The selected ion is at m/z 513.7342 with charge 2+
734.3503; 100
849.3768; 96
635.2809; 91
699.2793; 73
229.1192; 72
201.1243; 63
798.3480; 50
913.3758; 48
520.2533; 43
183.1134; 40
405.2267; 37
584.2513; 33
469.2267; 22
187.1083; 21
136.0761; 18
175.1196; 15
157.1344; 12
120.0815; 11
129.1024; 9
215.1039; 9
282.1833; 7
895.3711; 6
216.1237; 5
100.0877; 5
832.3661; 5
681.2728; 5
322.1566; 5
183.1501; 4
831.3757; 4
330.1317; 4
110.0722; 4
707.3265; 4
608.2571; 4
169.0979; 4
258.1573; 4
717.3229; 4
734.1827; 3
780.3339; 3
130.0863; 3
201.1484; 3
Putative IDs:
1. LDVDDFM[+15.9949]R (prob. 99%)
Mods: oxidation on M7 | Cleavages seen: 7 of 7 | From protein: Carnitine O-acetyltransferase, mitochondrial (CAT2, P32796) | Organism: Saccharomyces cerevisiae | Stretches of unproven order: none
Peak identities:
* 120.0815 = imm. F
* 175.1196 = y1
* 187.1083 = internal-DV-28
* 201.1243 = a2
* 215.1039 = internal-DV
* 229.1192 = b2
* 258.1573 = y2-64
* 322.1566 = y2
* 330.1317 = internal-DVD
* 405.2267 = y3-64
* 469.2267 = y3
* 520.2533 = y4-64
* 584.2513 = y4
* 635.2809 = y5-64
* 681.2728 = y5-18
* 699.2793 = y5
* 734.3503 = y6-64
* 780.3339 = y6-18
* 798.3480 = y6
* 849.3768 = y7-64
* 895.3711 = y7-18
* 913.3758 = y7

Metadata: The sample is from Saccharomyces cerevisiae. The sample: material: mitochondria; genotype: fmp40 deletion; method: Orbitrap Exploris 480, DDA positive mode. Digestion was done with trypsin. Frag. method: HCD.